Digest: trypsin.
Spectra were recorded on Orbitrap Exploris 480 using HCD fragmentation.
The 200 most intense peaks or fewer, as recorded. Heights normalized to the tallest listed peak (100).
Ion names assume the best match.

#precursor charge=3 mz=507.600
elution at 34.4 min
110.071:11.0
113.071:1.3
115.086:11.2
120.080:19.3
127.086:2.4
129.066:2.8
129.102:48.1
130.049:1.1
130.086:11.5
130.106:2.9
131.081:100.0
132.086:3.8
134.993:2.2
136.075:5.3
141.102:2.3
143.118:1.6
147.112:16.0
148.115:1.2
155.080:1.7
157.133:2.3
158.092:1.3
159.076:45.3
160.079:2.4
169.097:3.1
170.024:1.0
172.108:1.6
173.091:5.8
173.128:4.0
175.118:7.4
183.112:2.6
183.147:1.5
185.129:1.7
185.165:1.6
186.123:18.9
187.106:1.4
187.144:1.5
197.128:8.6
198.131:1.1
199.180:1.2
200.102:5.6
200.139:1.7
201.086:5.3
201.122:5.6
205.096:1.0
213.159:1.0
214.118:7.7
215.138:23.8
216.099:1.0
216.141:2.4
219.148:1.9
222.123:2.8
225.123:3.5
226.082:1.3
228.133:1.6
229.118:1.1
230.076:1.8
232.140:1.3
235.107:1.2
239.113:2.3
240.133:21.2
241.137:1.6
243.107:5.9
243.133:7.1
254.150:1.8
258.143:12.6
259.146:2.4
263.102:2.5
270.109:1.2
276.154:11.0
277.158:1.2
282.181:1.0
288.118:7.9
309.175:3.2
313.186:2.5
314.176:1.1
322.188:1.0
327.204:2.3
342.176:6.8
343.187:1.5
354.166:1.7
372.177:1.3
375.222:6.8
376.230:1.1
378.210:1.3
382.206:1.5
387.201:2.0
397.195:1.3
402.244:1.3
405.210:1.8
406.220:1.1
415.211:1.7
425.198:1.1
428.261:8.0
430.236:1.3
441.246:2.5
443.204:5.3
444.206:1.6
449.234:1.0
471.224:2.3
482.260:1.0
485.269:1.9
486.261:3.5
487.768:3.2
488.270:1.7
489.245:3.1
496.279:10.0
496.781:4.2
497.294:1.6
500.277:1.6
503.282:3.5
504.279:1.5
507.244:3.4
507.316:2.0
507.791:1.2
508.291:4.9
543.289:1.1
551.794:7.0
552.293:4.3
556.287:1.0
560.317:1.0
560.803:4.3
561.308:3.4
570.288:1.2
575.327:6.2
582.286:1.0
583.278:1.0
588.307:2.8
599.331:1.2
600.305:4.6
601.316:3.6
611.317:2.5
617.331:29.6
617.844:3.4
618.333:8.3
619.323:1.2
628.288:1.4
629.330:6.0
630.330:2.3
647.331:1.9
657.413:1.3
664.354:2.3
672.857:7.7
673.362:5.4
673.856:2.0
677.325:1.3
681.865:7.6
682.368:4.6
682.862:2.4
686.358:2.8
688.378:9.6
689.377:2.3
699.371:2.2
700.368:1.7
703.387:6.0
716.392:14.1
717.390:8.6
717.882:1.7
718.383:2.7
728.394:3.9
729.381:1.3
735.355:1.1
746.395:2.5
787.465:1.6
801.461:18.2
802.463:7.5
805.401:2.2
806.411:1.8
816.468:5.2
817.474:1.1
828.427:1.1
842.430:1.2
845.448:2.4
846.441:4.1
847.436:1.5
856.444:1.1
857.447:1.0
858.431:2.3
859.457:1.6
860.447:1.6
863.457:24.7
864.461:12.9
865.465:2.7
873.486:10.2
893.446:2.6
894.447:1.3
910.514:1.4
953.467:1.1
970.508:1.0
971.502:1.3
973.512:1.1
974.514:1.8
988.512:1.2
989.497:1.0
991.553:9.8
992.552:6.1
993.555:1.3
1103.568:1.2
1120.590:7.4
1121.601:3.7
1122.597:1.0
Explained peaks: 120.080 immonium F; 129.102 y1-18; 130.086 y1-17; 130.106 y1-18 M+1; 131.081 a2; 132.086 a2 M+1; 147.112 y1; 148.115 y1 M+1; 159.076 b2; 160.079 b2 M+1; 173.091 int AE-28; 186.123 int VN-28; 200.139 int QV-28; 201.086 int AE; 201.122 int VE-28; 214.118 int VN; 215.138 int EI-28; 216.141 int EI-28 M+1; 225.123 int EI-18; 228.133 int QV; 229.118 int VE; 243.107 int NQ; 243.133 int EI; 258.143 y2-18; 259.146 y2-18 M+1; 270.109 b3-18; 276.154 y2; 277.158 y2 M+1; 288.118 b3; 342.176 int VNQ; 354.166 int EIE-18; 372.177 int EIE; 375.222 y3; 387.201 int EKF-18; 405.210 int EKF; 441.246 int VNQV; 485.269 y4-18; 487.768 y8-17^2; 488.270 y8-17^2 M+1; 489.245 int FVNQ; 496.279 y8^2; 496.781 y8^2 M+1; 503.282 y4; 504.279 int EKFV; 551.794 y9-18^2; 552.293 y9-18^2 M+1; 560.803 y9^2; 561.308 y9^2 M+1; 672.857 y11-18^2; 673.362 y11-18^2 M+1; 681.865 y11^2; 682.368 y11^2 M+1; 699.371 y6-17; 700.368 y6-17 M+1; 716.392 y6; 717.390 y6 M+1; 805.401 b7; 806.411 b7 M+1; 845.448 y7-18; 863.457 y7; 864.461 y7 M+1; 865.465 y7 M+2; 991.553 y8; 992.552 y8 M+1; 993.555 y8 M+2; 1103.568 y9-17; 1120.590 y9; 1121.601 y9 M+1; 1122.597 y9 M+2
Proposed peptide: SAEIEKFVNQVEK (prob. 99%)
Formula: C67H109N17O23; Theoretical neutral mass: 1519.7882 Da; Matched intensity: 60%; Cleavages seen: 10 of 12; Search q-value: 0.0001; Stretches of unproven order: S1-A2, V8-N9